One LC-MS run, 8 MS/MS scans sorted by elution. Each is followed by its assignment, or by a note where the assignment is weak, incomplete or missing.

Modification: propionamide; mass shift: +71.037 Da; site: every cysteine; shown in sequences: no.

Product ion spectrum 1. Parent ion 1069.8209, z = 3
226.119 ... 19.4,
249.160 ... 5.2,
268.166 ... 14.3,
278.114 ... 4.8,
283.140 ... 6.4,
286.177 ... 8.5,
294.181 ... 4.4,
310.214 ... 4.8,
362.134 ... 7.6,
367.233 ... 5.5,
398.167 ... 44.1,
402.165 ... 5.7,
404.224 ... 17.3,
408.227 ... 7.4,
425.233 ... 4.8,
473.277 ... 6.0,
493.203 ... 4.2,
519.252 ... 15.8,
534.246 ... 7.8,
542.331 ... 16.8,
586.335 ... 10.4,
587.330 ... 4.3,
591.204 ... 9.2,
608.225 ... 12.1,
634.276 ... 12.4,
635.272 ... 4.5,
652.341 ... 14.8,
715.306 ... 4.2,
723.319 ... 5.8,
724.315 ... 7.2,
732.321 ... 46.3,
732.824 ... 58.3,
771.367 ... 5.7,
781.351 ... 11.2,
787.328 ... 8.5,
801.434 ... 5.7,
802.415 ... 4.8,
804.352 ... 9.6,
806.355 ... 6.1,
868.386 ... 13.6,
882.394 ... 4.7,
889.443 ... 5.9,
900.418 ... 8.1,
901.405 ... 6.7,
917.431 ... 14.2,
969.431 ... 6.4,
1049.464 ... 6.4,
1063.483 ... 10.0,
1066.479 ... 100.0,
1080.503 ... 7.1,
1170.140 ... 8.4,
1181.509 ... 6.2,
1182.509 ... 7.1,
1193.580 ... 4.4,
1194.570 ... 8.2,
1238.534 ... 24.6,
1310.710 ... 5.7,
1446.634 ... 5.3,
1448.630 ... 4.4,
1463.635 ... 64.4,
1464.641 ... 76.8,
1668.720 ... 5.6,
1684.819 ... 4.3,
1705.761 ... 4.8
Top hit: DTYNNPVIYITENGFPQGDPTSFDDTQR as its M+3 isotope
Probability correct: 85%
Alternative assignments: DTYNNPVIYITEN(deam)GFPQGDPTSFDDTQR as its M+2 isotope 15%
The 1 Da shift has two readings: isotope or deamidation.
Fragment ions (best match):
- y9, 1066.479
- y13 13C, 1464.641
- y13, 1463.635
- y13²⁺ 13C, 732.824
- y13²⁺, 732.321
- internal PQGD, 398.167
- y11, 1238.534
- internal PQ, 226.119
- y3, 404.224
- y4, 519.252
- b8, 917.431
- y7, 868.386
- y5, 634.276
- b5, 608.225
- y6, 781.351
- b9-NH3, 1063.483
- b7, 804.352
- b5-NH3, 591.204
- b7-NH3, 787.328
- b8-NH3, 900.418
- b3-H2O, 362.134
- b9, 1080.503
- y10 13C, 1182.509
- y9-NH3, 1049.464
- internal PQG, 283.140
- y8, 969.431
- y10, 1181.509
- internal PVIY, 473.277
- a8, 889.443
- y13-H2O²⁺, 723.319
- internal TENG, 402.165
- y13-NH3, 1446.634
- internal YN, 278.114
- internal PVI, 310.214
- y16-H2O²⁺, 882.394
- b10, 1193.580
- internal TYNN, 493.203

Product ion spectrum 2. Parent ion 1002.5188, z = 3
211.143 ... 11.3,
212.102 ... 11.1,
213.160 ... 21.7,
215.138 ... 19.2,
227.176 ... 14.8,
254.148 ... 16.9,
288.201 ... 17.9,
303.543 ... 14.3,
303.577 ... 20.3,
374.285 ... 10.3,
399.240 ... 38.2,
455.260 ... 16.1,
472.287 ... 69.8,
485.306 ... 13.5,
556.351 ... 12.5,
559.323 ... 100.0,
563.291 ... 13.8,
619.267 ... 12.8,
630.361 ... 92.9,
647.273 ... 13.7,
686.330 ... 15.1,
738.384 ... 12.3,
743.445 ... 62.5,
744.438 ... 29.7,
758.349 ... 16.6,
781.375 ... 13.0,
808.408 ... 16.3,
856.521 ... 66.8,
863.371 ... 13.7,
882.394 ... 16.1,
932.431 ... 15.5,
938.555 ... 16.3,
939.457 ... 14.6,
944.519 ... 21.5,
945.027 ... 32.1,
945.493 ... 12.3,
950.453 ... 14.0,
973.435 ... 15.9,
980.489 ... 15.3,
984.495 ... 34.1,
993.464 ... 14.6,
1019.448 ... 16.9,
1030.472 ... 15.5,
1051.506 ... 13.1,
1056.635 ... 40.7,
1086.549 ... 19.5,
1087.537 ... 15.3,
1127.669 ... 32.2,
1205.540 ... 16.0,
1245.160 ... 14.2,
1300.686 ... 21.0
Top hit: VLWVGDCELTNSSCGGLASLLLASPSLR as its M+2 isotope
Probability correct: 90%
Fragment ions:
- y5, 559.323
- y6, 630.361
- y4, 472.287
- y8, 856.521
- y7, 743.445
- y10, 1056.635
- b3, 399.240
- y11, 1127.669
- b2, 213.160
- b9, 1086.549
- internal LT, 215.138
- y2, 288.201
- y4-NH3, 455.260
- b8, 973.435
- internal LL, 227.176
- y9²⁺, 485.306

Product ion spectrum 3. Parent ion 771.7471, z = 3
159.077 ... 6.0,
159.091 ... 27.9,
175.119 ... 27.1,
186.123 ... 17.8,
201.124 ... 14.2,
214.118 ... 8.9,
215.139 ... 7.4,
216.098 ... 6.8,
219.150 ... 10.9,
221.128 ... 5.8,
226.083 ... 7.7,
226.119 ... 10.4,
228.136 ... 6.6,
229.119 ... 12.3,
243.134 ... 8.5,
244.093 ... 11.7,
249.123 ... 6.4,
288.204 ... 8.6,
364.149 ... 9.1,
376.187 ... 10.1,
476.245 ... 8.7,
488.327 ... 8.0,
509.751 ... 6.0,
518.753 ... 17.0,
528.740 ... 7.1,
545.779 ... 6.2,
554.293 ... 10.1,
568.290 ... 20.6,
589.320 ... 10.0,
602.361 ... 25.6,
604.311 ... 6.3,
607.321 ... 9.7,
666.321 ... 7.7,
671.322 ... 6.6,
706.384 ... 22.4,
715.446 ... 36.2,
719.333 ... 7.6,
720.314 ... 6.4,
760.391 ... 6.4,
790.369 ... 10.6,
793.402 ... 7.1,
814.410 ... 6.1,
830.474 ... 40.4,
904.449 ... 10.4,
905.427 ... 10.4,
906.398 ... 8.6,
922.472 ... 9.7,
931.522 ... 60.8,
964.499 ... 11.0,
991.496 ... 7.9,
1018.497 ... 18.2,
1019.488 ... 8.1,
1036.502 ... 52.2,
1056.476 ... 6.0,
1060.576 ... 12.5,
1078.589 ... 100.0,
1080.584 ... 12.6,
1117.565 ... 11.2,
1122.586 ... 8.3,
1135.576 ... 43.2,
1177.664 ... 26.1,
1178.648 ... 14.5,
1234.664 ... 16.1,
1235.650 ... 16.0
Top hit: ENILHVSENVVFTDINSILR as its M+1 isotope
Probability correct: 99%
Fragment ions:
- y9, 1078.589
- y8, 931.522
- b9, 1036.502
- b10, 1135.576
- y7, 830.474
- y6, 715.446
- y1, 175.119
- y10, 1177.664
- y5, 602.361
- b6, 706.384
- b10²⁺, 568.290
- b9-H2O, 1018.497
- internal NV-CO, 186.123
- b9²⁺, 518.753
- internal SI, 201.124
- y9-H2O, 1060.576
- internal DI, 229.119
- b2, 244.093
- b10-H2O, 1117.565
- b8-H2O, 904.449
- b8-NH3, 905.427
- b5, 607.321
- b8, 922.472
- internal FTD, 364.149
- internal NV, 214.118
- y2, 288.204
- b9-NH3, 1019.488
- y4, 488.327
- b2-H2O, 226.083
- a2, 216.098
- internal NI, 228.136
- internal FT, 249.123
- b9-H2O²⁺, 509.751
- internal FT-CO, 221.128

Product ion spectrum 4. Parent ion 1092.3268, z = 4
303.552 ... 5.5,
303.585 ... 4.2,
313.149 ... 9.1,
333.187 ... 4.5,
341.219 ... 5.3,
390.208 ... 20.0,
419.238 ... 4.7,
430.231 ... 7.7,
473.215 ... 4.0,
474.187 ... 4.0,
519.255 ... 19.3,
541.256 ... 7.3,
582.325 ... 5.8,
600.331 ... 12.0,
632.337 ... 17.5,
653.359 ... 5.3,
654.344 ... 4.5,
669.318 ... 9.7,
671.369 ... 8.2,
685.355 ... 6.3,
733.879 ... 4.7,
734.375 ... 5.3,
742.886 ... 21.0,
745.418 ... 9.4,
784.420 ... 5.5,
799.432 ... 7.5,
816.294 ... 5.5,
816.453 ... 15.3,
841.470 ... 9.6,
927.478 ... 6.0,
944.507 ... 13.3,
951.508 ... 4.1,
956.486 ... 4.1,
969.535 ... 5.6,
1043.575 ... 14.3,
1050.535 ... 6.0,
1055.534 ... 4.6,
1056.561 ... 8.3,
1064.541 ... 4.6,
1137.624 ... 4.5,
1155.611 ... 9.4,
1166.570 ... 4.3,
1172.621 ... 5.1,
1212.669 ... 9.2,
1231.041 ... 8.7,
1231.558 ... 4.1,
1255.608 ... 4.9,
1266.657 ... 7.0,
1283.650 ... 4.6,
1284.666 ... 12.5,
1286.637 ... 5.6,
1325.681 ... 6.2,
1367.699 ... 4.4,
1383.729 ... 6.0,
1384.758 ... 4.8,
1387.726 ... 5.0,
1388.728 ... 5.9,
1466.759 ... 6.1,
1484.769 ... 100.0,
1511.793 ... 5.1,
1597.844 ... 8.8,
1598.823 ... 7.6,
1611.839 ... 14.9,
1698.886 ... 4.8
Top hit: TSLQGIAGIQSVEVQLENQMVLVQTTLPSQEVQALLEGTGR as its M+1 isotope
Probability correct: 90%
Fragment ions:
- y14, 1484.769
- y14²⁺, 742.886
- y4, 390.208
- y5, 519.255
- y6, 632.337
- y8, 816.453
- y10, 1043.575
- y9, 944.507
- b13, 1284.666
- b6, 600.331
- internal PSQEVQ, 669.318
- b9, 841.470
- y11-NH3, 1155.611
- y7, 745.418
- internal PSQ, 313.149
- y15, 1597.844
- b11, 1056.561
- b7, 671.369
- b4, 430.231
- y15²⁺, 799.432
- internal PSQEV, 541.256
- b13-H2O, 1266.657
- y13-H2O²⁺, 685.355
- y14-H2O, 1466.759
- y9-NH3, 927.478
- b14, 1383.729
- y13 13C, 1388.728
- b6-H2O, 582.325
- b10, 969.535
- internal VQL, 341.219
- b7-H2O, 653.359
- y14-NH3²⁺, 734.375
- y11, 1172.621
- b15, 1511.793
- y13, 1387.726
- y16, 1698.886
- y14-H2O²⁺, 733.879
- y12-NH3, 1283.650
- b12-H2O, 1137.624
- y3, 333.187
- b7-NH3, 654.344
- b10-H2O, 951.508
- internal NQMV, 473.215

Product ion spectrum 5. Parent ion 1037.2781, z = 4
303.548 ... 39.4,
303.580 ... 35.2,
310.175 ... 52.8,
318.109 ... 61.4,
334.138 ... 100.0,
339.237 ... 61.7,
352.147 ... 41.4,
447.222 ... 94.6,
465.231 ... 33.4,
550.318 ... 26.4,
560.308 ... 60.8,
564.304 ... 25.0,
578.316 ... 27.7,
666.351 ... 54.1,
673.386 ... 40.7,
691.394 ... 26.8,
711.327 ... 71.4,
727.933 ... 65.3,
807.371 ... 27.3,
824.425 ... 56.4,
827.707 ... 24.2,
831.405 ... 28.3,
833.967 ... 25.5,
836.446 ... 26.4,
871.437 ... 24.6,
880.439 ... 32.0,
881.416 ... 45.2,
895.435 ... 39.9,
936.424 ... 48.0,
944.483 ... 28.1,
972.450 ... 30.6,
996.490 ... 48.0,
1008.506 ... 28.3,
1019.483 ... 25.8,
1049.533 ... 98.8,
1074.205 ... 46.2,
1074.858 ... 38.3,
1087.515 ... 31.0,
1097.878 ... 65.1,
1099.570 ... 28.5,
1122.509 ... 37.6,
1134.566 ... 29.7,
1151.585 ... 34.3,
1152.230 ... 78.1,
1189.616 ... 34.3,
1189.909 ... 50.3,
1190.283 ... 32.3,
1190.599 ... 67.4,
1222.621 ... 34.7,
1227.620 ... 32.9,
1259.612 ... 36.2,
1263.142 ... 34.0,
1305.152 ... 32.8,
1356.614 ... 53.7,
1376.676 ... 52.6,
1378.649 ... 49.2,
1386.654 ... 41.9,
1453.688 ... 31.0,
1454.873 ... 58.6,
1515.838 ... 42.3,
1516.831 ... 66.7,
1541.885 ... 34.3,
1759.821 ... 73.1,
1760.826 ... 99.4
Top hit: SYTLLLYAWEGWHNAAGIPLKPLYQDFTALSNEAYK as its M+2 isotope
Probability correct: 50%
Alternative assignments: SYTLLLYAWEGWHN(deam)AAGIPLKPLYQDFTALSNEAYK as its M+1 isotope 35%
The 1 Da shift has two readings: isotope or deamidation.
Fragment ions (best match):
- b3-H2O, 334.138
- y15 13C, 1760.826
- y18²⁺, 1049.533
- b4-H2O, 447.222
- y15, 1759.821
- y6, 711.327
- internal PLK, 339.237
- b5-H2O, 560.308
- y7, 824.425
- y2, 310.175
- y9, 996.490
- y12, 1386.654
- b3, 352.147
- b6-H2O, 673.386
- y8, 895.435
- b10-H2O, 1222.621
- y31³⁺, 1189.616
- b4, 465.231
- y15²⁺, 880.439
- y16²⁺, 944.483
- b5, 578.316
- y7-NH3, 807.371
- b6, 691.394
- a5, 550.318
- b7-H2O, 836.446
- y15-H2O²⁺, 871.437

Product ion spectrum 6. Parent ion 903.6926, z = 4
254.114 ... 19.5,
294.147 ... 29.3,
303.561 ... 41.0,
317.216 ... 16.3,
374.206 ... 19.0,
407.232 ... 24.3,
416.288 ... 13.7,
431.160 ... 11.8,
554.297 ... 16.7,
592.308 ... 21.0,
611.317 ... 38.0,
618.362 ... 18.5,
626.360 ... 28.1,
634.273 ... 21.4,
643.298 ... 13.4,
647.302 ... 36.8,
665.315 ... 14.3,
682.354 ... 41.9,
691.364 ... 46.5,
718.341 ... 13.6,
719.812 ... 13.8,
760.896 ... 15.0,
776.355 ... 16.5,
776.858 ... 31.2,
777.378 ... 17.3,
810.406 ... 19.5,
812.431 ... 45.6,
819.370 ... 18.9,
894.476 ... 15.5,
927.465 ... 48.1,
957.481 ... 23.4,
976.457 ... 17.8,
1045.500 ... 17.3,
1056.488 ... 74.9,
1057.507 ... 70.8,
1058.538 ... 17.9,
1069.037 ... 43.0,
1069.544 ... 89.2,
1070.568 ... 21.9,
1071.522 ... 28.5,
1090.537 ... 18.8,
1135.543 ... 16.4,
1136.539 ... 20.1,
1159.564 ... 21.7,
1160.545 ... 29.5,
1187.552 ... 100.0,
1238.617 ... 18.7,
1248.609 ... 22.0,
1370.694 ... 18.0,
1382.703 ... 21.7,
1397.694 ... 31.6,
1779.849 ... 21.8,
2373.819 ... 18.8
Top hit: RLENIWDEMPLYFAPSSLFDLNFQAGFLM(ox)K as its M+3 isotope
Probability correct: 75%
Alternative assignments: RLENIWDEMPLYFAPSSLFDLN(deam)FQAGFLM(ox)K as its M+2 isotope 10%
The 1 Da shift has two readings: isotope or deamidation.
Fragment ions (best match):
- b9, 1187.552
- b8, 1056.488
- b7, 927.465
- b6, 812.431
- y6, 682.354
- y5, 611.317
- internal PSSLFD, 647.302
- b11, 1397.694
- y2, 294.147
- y9, 1071.522
- b5, 626.360
- y3, 407.232
- y8, 957.481
- y12-CH4SO, 1382.703
- internal PLYFA, 592.308
- y7, 810.406
- internal PLY, 374.206
- y6-CH4SO, 618.362
- y4, 554.297

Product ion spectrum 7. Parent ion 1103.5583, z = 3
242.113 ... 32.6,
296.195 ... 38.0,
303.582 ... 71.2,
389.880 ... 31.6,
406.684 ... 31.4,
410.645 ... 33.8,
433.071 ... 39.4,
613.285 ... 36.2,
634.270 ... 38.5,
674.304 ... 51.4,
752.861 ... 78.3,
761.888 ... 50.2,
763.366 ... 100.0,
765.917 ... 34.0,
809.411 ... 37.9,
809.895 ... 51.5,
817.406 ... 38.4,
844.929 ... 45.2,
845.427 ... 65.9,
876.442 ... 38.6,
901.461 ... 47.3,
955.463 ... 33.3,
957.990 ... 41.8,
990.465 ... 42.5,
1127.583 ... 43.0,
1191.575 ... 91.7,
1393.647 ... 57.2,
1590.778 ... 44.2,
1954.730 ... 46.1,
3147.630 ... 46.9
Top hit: EAPADMGAHQGVAVLGIALIAMGEEIGAEM(ox)ALR as its M+1 isotope
Probability correct: 60%
Fragment ions:
- y7, 763.366
- y11, 1191.575
- b16²⁺, 752.861
- b18²⁺ 13C, 845.427
- y13, 1393.647
- b19²⁺, 901.461
- b18²⁺, 844.929
- b17²⁺, 809.411

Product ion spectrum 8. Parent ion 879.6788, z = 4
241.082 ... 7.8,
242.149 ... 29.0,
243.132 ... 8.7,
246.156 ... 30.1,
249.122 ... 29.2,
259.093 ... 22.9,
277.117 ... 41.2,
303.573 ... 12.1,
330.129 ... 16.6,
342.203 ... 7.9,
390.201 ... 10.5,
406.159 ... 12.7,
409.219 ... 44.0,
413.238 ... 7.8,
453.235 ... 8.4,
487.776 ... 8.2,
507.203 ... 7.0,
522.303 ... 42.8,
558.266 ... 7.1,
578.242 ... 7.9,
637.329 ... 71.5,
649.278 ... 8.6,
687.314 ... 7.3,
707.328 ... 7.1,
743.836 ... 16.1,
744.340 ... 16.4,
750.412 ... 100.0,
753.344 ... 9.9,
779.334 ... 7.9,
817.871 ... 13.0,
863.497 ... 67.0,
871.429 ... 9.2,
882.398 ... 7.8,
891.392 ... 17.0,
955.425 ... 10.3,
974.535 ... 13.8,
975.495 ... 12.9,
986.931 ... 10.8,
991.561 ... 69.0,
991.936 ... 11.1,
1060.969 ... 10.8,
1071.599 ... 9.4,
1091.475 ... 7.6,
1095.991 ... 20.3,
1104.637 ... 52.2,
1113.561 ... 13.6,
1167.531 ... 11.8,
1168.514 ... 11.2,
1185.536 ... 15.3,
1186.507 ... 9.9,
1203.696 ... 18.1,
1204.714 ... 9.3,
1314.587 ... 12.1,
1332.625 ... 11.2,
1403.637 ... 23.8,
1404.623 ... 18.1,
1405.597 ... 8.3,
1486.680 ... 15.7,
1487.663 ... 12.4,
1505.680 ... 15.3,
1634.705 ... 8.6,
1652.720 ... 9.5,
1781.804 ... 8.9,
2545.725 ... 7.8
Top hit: EFLWQ(deam)EGHSAFATFEEAAEEVLQILDLYAR as its M+2 isotope
Probability correct: 55%
Alternative assignments: EFLWQEGHSAFATFEEAAEEVLQILDLYAR as its M+3 isotope 35%
The 1 Da shift has two readings: isotope or deamidation.
Fragment ions (best match):
- y6, 750.412
- y5, 637.329
- y8, 991.561
- y7, 863.497
- y9, 1104.637
- y3, 409.219
- y4, 522.303
- b2, 277.117
- y2, 246.156
- a2, 249.122
- internal LQ, 242.149
- internal Q(deam)E, 259.093
- b12, 1404.623
- y10, 1203.696
- b7, 891.392
- internal EEA, 330.129
- b13-H2O²⁺, 744.340
- b13, 1505.680
- y8-NH3, 974.535
- b14-H2O²⁺, 817.871
- internal FEE, 406.159
- b13-H2O, 1487.663
- b10-H2O, 1168.514
- b3, 390.201
- b13²⁺, 753.344
- b10, 1186.507
- b14, 1652.720
- b15, 1781.804
- b14-H2O, 1634.705
- y8-NH3²⁺, 487.776
- internal EVL, 342.203
- internal Q(deam)E-H2O, 241.082
- b15-H2O²⁺, 882.398
- b19²⁺, 1091.475
- b5-H2O, 687.314
- b4-H2O, 558.266

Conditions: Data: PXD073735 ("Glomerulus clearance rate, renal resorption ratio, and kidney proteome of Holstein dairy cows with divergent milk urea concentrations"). The analysed material came from Bos taurus. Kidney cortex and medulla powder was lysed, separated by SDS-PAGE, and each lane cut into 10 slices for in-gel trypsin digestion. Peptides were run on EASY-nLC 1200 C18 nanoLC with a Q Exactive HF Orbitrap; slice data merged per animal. Experimental condition: strain: German Holstein; material: kidney cortex and medulla; medium: total mixed ration, 15% crude protein. enzyme=trypsin. Acquisition instrument: Q Exactive HF.